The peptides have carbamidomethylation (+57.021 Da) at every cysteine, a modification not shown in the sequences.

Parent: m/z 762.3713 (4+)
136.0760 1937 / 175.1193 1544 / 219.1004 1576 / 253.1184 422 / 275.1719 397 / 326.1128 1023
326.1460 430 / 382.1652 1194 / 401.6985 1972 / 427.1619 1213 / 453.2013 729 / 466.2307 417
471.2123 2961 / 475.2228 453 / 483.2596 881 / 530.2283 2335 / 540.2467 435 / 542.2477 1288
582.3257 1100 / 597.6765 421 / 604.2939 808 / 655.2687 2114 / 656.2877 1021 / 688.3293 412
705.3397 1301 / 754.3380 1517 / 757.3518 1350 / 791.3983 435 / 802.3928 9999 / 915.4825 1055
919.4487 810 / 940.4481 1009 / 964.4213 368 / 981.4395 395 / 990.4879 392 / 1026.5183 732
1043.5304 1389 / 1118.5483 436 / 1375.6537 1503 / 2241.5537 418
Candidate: YKAEEGLQAQGEAPGLM[+15.9949]DVQIPTAEEQK
Confidence in the match: 0.90
Chemical formula: C130H208N34O48S | Calculated monoisotopic mass: 3045.4601 Da | Mass error: -1.3 ppm | Intensity explained: 55% | Residues whose order the peaks leave open: Y1-L7, G11-A13, P14-V19, A24-E26, Q27-K28
Labelled peaks: 802.3928 y7 | 530.2283 internal PGLM[+15.9949]D | 401.6985 y7++ | 136.0760 immonium Y | 1375.6537 b13 | 1043.5304 y9 | 705.3397 y6 | 915.4825 y8 | 656.2877 internal PTAEEQ | 919.4487 b8 | 604.2939 y5 | 1026.5183 y9-NH3 | 475.2228 b4-NH3 | 1118.5483 b10 | 791.3983 b7 | 688.3293 b13++ | 275.1719 y2 | 990.4879 b9

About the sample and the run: In terms of species, the sample is from Homo sapiens. Protein cleavage by trypsin. The technique used to fragment the peptides was HCD.